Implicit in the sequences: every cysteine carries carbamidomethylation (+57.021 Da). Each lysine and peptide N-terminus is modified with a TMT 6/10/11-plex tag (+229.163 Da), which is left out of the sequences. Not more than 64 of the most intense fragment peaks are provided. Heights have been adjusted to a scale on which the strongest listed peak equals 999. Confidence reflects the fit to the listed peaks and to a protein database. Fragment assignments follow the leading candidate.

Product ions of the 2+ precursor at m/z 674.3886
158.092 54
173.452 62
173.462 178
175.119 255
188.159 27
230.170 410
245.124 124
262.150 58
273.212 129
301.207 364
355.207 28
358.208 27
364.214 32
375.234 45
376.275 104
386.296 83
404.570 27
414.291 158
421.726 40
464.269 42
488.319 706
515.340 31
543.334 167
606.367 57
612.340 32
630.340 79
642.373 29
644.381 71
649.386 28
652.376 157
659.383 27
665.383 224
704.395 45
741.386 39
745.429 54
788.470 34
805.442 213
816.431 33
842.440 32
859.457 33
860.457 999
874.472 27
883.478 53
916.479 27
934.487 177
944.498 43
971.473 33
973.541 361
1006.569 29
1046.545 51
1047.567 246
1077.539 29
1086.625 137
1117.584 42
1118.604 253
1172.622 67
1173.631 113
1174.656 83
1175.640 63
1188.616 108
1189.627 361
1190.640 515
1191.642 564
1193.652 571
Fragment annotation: 860.457 b6 | 488.319 y4 | 230.170 intact tag | 301.207 b1 | 973.541 b7 | 175.119 y1 | 1047.567 y9 | 665.383 precursor-H2O(2+) | 805.442 y7 | 934.487 y8 | 543.334 b3 | 414.291 b2 | 1086.625 b8 | 273.212 a1 | 245.124 y2-NH3 | 386.296 a2 | 644.381 b4 | 262.150 y2 | 745.429 b5 | 158.092 y1-NH3 | 704.395 y6 | 375.234 y3 | 842.440 b6-H2O | 515.340 a3 | 358.208 y3-NH3 | 916.479 y8-H2O
Hits:
* AIETTDIISR, 99%
Molecular formula: C55[13C]4H103N14[15N]O20
Intensity explained: 56%
Backbone bonds with an ion: 9 of 9
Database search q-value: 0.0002
Protein's organism: Homo sapiens
Neutral mass: 1346.763 Da
Residues the ladder does not order: none

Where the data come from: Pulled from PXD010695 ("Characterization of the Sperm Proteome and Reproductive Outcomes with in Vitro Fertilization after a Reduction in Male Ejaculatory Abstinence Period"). The sample comes from Homo sapiens. The sample: material: sperm from semen; clinical group: normal. The digest was prepared with trypsin. Spectra were acquired by HCD fragmentation; the instrument was Orbitrap Fusion.